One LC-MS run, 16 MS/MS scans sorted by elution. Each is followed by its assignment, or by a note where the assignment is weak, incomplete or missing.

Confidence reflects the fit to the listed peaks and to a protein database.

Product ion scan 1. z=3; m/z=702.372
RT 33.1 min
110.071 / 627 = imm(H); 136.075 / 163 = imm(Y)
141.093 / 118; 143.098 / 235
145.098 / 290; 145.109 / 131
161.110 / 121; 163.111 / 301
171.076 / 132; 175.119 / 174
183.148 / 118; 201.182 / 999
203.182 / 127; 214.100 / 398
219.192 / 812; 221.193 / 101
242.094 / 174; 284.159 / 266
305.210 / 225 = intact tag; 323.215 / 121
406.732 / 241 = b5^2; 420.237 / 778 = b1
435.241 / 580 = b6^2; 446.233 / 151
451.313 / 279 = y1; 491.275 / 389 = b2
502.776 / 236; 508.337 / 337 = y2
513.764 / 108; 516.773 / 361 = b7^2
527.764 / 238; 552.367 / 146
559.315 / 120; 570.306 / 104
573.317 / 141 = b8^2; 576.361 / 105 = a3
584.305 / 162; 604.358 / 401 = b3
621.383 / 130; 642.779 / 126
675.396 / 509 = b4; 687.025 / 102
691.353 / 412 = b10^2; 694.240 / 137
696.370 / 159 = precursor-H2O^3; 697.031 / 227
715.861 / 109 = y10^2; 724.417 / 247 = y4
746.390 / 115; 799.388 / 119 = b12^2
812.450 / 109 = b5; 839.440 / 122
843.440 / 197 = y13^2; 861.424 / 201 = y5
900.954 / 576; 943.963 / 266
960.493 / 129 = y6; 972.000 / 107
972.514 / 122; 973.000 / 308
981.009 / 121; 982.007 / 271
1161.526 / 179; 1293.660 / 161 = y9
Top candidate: (itraq8)-DAIAHGYIVDSEGK(itraq8) with a sodium ion in place of a proton (+21.982 Da) (unlocalised)
Est. probability: 90%
Other candidates: none in contention

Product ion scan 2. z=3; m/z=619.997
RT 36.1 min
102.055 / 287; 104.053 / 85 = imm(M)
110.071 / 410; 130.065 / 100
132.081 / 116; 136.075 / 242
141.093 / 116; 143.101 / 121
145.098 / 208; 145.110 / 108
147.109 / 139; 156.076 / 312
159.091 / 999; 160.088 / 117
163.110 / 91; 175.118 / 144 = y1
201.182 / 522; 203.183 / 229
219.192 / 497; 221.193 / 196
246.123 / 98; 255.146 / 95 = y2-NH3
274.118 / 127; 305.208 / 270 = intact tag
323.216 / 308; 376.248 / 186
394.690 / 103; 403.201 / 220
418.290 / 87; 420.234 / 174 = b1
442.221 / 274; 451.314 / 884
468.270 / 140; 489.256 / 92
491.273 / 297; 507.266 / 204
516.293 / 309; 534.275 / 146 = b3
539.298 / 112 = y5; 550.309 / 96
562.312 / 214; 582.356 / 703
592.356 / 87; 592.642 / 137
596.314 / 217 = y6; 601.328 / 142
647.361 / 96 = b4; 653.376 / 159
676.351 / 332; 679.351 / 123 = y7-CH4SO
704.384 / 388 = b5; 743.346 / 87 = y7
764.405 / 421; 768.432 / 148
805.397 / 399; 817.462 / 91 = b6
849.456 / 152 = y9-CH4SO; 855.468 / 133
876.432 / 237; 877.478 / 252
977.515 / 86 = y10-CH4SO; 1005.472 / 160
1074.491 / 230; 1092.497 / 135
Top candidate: (itraq8)-DGGIGIQGIM(ox)GPP(ox)GPR
Est. probability: 35%
Other candidates: none in contention

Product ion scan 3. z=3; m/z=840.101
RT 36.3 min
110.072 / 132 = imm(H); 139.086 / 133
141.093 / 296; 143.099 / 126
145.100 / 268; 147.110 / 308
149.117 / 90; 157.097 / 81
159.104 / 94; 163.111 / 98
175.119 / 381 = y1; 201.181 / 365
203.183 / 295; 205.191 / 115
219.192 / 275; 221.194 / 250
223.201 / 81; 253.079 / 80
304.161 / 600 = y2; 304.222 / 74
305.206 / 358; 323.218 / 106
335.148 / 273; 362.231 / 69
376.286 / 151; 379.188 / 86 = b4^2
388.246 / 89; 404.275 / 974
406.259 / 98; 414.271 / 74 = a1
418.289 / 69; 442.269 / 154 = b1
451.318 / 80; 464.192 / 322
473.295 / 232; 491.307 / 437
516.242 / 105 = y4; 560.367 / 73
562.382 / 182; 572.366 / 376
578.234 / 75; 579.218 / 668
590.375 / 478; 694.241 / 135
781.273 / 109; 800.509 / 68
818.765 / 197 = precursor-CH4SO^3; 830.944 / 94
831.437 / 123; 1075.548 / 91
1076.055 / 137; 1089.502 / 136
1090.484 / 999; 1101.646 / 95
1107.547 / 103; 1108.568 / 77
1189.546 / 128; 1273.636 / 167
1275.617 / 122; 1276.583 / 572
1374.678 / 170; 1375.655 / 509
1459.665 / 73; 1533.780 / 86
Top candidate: (itraq8)-HGEEIFGTFTM(ox)K(itraq8)PN(deam)ER
Est. probability: 25%
Other candidates: none in contention

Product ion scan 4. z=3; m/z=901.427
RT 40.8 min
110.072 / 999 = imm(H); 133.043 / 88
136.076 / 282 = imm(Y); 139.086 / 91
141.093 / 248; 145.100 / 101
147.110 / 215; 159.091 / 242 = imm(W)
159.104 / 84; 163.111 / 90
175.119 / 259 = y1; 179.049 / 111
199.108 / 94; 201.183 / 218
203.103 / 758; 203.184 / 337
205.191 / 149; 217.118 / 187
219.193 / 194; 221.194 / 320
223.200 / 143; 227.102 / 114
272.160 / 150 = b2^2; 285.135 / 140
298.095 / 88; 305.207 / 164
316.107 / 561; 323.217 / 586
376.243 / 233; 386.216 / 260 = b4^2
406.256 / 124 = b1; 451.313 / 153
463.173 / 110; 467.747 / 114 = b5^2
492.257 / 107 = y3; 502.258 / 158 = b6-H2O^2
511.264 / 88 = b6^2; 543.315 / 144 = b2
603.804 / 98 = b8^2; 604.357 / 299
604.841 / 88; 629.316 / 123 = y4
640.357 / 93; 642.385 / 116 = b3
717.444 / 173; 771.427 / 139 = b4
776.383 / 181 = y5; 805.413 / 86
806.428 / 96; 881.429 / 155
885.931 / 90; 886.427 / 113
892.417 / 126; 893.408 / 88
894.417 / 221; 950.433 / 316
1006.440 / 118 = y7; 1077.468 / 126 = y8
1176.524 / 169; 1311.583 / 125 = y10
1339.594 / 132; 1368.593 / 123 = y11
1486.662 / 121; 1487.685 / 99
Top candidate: (itraq8)-THVEYSANQGSFADDFHVW(diox)R
Est. probability: 90%
Other candidates: none in contention

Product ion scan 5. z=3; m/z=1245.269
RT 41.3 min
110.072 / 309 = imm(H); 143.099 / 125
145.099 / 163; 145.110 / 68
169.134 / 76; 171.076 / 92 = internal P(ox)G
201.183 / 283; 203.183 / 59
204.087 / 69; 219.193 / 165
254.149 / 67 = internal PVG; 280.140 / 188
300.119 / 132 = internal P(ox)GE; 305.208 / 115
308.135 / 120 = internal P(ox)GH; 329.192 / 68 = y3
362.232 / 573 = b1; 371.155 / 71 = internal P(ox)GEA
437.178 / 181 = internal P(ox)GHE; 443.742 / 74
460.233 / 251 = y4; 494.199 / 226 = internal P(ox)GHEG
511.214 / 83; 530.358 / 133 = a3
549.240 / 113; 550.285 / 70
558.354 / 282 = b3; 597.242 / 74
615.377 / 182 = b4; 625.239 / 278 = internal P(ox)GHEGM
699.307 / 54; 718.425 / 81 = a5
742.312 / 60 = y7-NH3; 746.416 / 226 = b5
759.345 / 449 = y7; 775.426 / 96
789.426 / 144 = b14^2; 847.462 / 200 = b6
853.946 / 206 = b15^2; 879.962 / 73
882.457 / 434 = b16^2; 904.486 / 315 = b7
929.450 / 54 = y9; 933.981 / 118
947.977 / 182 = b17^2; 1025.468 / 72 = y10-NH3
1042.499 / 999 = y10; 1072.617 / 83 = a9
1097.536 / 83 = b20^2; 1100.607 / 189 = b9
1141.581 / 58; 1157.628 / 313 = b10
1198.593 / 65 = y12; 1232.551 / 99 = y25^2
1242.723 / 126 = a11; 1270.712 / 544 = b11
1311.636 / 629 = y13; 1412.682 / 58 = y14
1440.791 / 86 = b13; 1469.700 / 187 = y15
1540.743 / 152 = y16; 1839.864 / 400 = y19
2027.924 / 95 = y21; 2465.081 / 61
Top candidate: (itraq8)-GPVGMTGPVGLP(ox)GHEGMP(ox)GEAGTP(ox)GVP(ox)GLP(ox)GEMGPR
Est. probability: 70%
Other candidates: none in contention

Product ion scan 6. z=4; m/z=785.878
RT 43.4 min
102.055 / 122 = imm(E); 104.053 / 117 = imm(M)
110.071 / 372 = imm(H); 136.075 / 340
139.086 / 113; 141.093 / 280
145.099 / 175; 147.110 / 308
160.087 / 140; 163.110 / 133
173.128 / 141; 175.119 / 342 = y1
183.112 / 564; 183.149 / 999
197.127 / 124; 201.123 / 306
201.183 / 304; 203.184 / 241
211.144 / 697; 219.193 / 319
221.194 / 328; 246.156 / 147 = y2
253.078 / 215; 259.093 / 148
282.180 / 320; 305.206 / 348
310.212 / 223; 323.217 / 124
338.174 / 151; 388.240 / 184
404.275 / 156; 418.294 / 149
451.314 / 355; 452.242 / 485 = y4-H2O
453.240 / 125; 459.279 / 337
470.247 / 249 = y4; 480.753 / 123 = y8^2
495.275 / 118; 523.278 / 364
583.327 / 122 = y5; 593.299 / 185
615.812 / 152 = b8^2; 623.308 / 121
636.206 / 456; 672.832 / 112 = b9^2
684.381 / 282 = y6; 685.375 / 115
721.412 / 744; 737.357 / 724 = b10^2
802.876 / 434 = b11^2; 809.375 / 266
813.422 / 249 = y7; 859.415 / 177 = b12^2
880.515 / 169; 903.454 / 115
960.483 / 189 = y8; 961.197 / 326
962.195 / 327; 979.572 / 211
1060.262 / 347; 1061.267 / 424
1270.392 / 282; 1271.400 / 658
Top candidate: K(itraq8)STDDHLENEMIFDSNFETLSHAR
Est. probability: 55%
Other candidates: (itraq8)-KSTDDHLENEMIFDSNFETLSHAR (prob. 45%)
Too few site-determining ions to place the modification firmly.

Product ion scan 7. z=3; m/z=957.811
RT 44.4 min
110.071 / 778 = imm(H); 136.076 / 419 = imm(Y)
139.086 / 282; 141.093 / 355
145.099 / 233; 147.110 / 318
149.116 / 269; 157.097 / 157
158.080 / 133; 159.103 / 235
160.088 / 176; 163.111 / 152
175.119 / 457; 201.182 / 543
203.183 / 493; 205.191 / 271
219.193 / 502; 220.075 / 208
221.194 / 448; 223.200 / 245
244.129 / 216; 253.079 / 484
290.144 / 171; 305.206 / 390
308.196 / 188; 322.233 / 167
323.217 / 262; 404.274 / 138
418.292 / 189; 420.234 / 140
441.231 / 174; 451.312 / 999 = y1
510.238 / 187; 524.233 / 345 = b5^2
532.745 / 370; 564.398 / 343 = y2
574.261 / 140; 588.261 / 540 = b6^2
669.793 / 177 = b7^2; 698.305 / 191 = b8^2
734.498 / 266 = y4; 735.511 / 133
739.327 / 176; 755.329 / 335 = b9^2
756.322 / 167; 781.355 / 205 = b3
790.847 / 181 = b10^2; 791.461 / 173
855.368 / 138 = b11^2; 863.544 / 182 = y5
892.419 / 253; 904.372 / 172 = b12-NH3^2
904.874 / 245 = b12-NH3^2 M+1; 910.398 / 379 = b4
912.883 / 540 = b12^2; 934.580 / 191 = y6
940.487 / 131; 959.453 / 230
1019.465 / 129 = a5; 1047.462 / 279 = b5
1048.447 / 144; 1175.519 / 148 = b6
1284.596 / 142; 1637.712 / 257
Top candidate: (itraq8)-W(diox)EEEHQYGNAEDIAEGIIK(itraq8)
Est. probability: 85%
Other candidates: none in contention

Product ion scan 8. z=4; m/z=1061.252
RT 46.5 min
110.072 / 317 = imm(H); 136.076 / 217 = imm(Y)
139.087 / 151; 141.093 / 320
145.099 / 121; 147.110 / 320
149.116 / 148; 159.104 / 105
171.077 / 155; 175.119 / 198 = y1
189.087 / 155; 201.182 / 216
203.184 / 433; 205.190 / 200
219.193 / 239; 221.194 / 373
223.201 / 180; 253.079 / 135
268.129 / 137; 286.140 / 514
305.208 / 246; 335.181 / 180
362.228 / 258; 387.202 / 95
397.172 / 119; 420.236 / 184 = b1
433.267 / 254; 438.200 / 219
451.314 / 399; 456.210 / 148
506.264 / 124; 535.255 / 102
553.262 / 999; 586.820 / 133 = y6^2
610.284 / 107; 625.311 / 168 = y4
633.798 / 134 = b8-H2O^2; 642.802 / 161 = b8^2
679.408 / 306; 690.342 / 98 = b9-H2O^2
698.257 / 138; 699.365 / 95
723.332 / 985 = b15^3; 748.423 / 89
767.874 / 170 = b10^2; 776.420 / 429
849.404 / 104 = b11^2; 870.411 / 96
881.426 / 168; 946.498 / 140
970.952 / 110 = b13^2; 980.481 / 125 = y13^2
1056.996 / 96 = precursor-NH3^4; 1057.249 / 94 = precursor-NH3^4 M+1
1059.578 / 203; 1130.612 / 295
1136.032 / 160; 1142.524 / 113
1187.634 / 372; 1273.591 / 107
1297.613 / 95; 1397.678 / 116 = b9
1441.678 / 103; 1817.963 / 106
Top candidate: (itraq8)-N(deam)DRDDYVTIHYENVQDGYAYAFDK(itraq8)DTYWR
Est. probability: 90%
Other candidates: none in contention

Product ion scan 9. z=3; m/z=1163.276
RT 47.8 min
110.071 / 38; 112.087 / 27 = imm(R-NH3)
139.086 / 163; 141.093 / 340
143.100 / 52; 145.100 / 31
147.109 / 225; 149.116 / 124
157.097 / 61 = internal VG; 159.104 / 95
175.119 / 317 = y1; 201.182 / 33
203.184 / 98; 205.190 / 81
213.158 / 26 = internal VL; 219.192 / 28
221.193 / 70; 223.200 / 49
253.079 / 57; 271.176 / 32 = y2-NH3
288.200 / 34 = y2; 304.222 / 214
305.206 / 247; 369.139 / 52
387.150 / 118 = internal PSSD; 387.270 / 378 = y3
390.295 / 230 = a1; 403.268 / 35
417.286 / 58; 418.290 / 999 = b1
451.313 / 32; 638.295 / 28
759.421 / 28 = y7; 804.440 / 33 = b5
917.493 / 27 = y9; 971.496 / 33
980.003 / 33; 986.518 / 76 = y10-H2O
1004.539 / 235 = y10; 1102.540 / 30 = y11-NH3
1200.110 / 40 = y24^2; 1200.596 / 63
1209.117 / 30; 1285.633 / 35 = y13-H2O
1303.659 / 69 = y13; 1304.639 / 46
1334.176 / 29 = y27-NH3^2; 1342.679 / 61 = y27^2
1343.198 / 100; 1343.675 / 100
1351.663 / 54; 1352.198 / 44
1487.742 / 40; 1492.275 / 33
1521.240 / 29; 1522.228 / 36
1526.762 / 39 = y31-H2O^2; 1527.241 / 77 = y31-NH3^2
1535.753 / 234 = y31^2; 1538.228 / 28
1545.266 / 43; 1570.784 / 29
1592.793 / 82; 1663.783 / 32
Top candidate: (itraq8)-LPSSDVSVGT(-h2o)TVTPTGWGRPSDSASGISDVLR
Est. probability: 5%
Other candidates: (itraq8)-LPSSDVSVGTT(-h2o)VTPTGWGRPSDSASGISDVLR (prob. 5%); (itraq8)-LPSSDVSVGTTVT(-h2o)PTGWGRPSDSASGISDVLR (prob. 5%); (itraq8)-LPSSDVSVGTTVTPT(-h2o)GWGRPSDSASGISDVLR (prob. 5%)
Too few site-determining ions to place the modification firmly.

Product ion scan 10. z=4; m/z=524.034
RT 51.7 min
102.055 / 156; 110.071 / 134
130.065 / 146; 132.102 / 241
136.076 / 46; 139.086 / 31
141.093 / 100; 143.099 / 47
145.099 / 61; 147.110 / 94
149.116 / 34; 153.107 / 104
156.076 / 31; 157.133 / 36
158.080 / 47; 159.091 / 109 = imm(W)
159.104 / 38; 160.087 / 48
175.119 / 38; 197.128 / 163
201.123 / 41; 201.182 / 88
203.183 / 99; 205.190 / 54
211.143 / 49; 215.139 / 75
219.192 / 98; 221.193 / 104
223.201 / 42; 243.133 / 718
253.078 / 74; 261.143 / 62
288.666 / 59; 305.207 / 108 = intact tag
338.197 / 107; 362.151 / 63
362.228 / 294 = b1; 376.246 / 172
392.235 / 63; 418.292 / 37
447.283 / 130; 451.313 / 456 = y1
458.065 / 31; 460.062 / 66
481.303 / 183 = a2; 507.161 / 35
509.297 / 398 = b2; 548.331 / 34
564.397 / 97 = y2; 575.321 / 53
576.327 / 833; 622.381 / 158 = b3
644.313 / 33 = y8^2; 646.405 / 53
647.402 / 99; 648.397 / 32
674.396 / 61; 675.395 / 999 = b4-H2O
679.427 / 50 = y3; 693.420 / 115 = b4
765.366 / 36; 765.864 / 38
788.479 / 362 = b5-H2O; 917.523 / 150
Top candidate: (itraq8)-GFLAINNDGWDLK(itraq8) with a sodium ion in place of a proton (+21.982 Da) (unlocalised)
Est. probability: 90%
Other candidates: none in contention

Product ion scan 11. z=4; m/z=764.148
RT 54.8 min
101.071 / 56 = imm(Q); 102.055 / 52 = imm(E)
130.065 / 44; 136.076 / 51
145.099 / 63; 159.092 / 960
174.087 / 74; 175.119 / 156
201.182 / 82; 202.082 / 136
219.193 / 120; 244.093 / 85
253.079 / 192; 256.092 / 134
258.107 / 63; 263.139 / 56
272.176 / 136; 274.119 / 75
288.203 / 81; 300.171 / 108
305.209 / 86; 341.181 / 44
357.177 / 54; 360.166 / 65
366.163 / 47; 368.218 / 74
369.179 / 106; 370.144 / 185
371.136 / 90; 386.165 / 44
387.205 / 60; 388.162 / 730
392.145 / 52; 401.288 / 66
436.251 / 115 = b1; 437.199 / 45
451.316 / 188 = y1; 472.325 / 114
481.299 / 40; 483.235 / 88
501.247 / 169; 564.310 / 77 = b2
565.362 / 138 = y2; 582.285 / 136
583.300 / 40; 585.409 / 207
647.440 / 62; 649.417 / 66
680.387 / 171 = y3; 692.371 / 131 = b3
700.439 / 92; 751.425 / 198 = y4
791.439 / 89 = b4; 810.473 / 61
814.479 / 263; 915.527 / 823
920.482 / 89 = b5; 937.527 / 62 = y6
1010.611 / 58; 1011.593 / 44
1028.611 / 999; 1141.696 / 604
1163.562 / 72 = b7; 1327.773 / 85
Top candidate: (itraq8)-MQQVENELDQVQEQLSVAN(deam)NK(itraq8)
Est. probability: 90%
Other candidates: none in contention

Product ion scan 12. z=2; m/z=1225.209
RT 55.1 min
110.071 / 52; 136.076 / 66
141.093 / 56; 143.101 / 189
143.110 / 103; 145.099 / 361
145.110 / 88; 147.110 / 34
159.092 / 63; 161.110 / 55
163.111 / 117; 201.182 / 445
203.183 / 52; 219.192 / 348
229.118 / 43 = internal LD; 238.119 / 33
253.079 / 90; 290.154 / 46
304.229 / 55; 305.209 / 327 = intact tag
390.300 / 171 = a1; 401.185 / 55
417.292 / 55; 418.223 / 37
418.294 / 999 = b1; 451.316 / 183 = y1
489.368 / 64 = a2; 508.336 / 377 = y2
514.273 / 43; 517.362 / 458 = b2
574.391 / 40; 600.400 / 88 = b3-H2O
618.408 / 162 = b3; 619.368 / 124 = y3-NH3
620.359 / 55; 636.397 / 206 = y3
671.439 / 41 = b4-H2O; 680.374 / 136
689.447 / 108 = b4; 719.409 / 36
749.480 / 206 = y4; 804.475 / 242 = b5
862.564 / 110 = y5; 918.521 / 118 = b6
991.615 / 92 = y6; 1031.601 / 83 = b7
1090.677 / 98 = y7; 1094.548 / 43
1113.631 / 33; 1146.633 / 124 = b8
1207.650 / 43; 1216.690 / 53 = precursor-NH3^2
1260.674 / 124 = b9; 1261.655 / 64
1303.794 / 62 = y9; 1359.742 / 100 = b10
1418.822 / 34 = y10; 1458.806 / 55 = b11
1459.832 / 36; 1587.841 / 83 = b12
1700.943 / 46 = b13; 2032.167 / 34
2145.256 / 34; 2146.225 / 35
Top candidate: (itraq8)-IVTAN(deam)NLDNVVEIIQGK(itraq8)
Est. probability: 98%
Other candidates: none in contention

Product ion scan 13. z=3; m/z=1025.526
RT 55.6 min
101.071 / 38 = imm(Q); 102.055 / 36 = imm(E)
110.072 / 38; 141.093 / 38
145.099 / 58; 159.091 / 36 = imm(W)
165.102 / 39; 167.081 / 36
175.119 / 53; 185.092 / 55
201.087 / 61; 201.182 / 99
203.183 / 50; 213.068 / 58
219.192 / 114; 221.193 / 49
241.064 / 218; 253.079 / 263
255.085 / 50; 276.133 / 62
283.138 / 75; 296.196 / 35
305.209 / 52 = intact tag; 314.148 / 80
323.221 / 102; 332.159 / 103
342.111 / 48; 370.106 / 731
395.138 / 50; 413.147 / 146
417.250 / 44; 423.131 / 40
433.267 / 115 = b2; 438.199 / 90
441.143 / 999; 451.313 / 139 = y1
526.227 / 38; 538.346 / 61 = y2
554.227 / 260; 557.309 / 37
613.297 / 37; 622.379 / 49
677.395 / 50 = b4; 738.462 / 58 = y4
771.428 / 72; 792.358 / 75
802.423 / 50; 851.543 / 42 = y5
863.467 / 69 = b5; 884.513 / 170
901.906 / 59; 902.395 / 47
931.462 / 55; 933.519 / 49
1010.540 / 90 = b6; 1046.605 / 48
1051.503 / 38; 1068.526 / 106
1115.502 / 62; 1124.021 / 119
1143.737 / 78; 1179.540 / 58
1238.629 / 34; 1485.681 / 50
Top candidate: (itraq8)-GAPFWFPGQPN(deam)GGVDEN(deam)FLSLSK(itraq8)
Est. probability: 45%
Other candidates: (itraq8)-GAPFWFPGQPN(deam)GGVDENFLSLSK(itraq8) selected as M+1 (prob. 20%); (itraq8)-GAPFWFPGQ(deam)PN(deam)GGVDENFLSLSK(itraq8) (prob. 15%)

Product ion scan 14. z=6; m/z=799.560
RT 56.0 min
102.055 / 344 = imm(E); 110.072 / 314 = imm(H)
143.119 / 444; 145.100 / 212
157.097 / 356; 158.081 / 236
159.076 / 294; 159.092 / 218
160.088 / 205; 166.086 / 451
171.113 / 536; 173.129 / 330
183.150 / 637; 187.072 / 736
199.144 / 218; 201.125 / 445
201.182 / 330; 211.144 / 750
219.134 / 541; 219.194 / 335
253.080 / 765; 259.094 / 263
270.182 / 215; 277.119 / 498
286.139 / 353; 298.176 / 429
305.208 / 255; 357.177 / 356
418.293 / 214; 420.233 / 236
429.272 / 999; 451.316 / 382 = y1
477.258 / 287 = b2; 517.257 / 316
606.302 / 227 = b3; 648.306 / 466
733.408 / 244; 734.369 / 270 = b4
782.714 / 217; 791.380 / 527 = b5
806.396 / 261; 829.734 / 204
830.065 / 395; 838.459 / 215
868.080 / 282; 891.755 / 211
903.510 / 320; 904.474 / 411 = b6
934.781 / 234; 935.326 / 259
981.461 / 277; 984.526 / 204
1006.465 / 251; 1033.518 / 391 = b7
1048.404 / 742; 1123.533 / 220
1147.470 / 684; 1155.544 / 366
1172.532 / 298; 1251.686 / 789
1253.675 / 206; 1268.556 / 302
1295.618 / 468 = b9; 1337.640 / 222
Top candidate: (itraq8)-GN(deam)EQGLEFDLVVAVTDGAADAALDGLHENTEFNHYGAHGK(itraq8) selected as M+1
Est. probability: 35%
Other candidates: (itraq8)-GN(deam)EQGLEFDLVVAVTDGAADAALDGLHENTEFN(deam)HYGAHGK(itraq8) (prob. 15%); (itraq8)-GN(deam)EQGLEFDLVVAVTDGAADAALDGLHEN(deam)TEFNHYGAHGK(itraq8) (prob. 10%)

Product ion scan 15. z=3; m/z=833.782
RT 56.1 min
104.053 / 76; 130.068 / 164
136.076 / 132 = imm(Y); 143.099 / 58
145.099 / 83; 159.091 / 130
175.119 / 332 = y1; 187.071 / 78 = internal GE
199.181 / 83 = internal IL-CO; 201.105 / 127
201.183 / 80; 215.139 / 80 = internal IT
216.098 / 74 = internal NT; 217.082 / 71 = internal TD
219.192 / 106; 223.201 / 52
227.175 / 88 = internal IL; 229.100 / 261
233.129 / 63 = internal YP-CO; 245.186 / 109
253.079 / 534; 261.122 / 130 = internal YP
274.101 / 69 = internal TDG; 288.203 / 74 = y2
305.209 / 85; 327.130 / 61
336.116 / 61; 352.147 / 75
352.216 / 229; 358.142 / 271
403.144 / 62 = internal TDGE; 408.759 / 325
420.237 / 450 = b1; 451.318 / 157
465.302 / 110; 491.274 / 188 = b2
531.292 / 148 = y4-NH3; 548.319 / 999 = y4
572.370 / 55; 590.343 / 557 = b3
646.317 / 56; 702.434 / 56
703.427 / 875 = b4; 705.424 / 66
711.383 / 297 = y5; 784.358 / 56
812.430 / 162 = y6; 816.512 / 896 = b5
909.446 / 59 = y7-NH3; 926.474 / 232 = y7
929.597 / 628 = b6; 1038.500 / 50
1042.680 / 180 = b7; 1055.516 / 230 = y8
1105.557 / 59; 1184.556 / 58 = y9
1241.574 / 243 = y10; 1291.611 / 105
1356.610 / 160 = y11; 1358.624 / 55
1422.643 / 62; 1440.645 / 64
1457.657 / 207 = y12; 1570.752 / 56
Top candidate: (itraq8)-N(deam)AVILLITDGEENTYPYIR
Est. probability: 99%
Other candidates: none in contention

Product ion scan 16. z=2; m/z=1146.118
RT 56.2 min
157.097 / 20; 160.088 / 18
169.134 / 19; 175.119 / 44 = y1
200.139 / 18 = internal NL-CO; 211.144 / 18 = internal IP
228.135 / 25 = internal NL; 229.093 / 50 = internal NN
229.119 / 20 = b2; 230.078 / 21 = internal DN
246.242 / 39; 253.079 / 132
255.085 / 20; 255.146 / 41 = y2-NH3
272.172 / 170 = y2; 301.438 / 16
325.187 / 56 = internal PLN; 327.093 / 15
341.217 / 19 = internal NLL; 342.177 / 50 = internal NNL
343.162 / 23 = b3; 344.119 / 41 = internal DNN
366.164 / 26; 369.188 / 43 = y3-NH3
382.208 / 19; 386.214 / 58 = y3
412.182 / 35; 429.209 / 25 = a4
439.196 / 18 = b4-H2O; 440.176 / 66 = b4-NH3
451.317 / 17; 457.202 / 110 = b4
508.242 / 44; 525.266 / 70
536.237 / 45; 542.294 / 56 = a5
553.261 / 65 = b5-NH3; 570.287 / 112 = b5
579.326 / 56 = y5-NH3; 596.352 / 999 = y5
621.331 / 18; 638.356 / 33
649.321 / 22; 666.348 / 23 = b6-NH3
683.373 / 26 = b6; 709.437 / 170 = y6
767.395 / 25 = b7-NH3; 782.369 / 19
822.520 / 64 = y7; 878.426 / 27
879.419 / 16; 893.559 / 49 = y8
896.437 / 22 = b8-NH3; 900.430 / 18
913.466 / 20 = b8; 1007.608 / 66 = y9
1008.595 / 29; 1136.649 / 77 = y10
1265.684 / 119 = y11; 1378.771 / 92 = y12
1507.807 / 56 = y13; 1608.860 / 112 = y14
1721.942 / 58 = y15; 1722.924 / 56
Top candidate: LDNNLLTELEENAIIPLNPR
Est. probability: 99%
Other candidates: none in contention

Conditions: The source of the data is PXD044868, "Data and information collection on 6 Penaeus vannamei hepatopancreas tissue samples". The sample analysed here came from Penaeus vannamei. Conditions of this sample: material: hepatopancreas; treatment: white spot syndrome virus infection; time: 12 h post infection. The protein sample was treated with trypsin for digestion. Measurements were performed with Q Exactive HF as the instrument.